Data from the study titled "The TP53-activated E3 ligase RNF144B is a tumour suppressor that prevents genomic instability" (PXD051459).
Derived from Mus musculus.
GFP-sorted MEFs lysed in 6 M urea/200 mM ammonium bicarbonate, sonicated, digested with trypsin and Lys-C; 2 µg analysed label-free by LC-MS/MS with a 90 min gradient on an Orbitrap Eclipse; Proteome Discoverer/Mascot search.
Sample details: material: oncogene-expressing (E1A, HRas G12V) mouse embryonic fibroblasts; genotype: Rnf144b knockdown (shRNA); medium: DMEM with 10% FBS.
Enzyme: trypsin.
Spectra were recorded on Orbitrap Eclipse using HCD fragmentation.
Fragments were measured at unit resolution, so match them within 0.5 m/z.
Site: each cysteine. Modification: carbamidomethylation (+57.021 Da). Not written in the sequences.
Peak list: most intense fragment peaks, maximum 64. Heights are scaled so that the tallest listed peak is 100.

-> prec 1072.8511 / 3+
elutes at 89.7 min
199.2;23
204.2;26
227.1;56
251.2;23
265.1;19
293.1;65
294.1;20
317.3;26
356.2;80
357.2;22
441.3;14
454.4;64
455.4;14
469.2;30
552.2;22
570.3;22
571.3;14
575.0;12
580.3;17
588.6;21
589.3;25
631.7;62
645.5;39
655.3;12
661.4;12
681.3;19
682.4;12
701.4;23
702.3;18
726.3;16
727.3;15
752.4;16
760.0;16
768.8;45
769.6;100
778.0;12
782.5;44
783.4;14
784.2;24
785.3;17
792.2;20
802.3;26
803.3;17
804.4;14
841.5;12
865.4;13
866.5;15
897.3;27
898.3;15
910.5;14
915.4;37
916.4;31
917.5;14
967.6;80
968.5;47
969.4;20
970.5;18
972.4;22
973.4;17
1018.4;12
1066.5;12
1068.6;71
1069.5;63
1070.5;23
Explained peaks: [(204.2, "y2+"), (317.3, "y3+"), (454.4, "y4+"), (782.5, "y7+"), (910.5, "y8+"), (967.6, "y9+"), (1068.6, "y10+"), (701.4, "b6+"), (802.3, "b7+"), (915.4, "b8+"), (972.4, "b9+"), (645.5, "b12++"), (681.3, "y6+ or y18+++"), (455.4, "y4+ M+1"), (783.4, "y7+ M+1"), (803.3, "b7+ M+1"), (968.5, "y9+ M+1"), (973.4, "b9+ M+1")]
Likeliest peptide: MGEDMHTIGFGIYEVPEELTGQTNIHLGK, probability 0.99
PTMs: none
Formula: C141H218N36O46S2
Bonds covered: 12 of 28
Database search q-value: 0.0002
Neutral mass: 3215.531 Da
Residues whose order the peaks leave open: M1-H6, F10-I12, Y13-L19, T23-I25, G28-K29